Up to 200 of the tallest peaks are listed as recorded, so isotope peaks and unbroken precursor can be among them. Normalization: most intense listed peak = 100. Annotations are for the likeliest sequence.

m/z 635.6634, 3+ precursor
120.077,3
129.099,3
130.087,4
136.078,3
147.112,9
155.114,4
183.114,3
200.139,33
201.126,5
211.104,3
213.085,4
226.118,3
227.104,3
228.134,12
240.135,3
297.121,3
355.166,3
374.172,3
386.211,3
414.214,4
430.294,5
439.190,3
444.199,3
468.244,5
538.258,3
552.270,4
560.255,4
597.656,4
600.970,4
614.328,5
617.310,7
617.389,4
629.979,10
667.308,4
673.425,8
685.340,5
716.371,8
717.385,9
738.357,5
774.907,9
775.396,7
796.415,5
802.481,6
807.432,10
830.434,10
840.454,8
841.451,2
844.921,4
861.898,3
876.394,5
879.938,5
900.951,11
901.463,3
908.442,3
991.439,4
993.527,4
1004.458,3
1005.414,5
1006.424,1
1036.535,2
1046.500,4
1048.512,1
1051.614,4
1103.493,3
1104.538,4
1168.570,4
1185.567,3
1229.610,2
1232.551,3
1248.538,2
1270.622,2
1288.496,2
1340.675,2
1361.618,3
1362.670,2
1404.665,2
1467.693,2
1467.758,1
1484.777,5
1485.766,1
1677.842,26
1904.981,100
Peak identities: 147.112 (y1 +K); 430.294 (y4 +LAV); 673.425 (y6 +KD); 802.481 (y7 +E); 717.385 (y12(2+)); 774.907 (y13(2+) +D); 1677.842 (y14 +E); 228.134 (b2 +NL); 876.394 (b7); 1103.493 (b9 +NL); 552.270 (b9(2+)); 1232.551 (b10 +E); 738.357 (b12(2+) +KD); 879.938 (b15(2+) +LAV); 130.087 (y1-NH3); 830.434 (y14-H2O(2+)); 211.104 (b2-NH3); 200.139 (a2); 614.328 (parent-CH4SO(3+)); 629.979 (parent-NH3(3+)); 1904.981 (parent)
Potential peptides: {"NLEDTRM[Oxidation]NLEKDLAVK": "confident"}
Elemental formula: C79H137N23O29S
Monoisotopic mass: 1903.9673 Da
Share of listed intensity explained: 54%
Backbone bonds with an ion: 8 of 15
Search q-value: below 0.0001
Stretches of unproven order: N1-L2, T5-M7, N8-L9, K11-D12, L13-V15

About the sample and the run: Sample organism: Sus scrofa domesticus. Conditions of this sample: material: spermatozoa. Peptides were produced with trypsin as the protease. The measurements were made on TripleTOF 5600.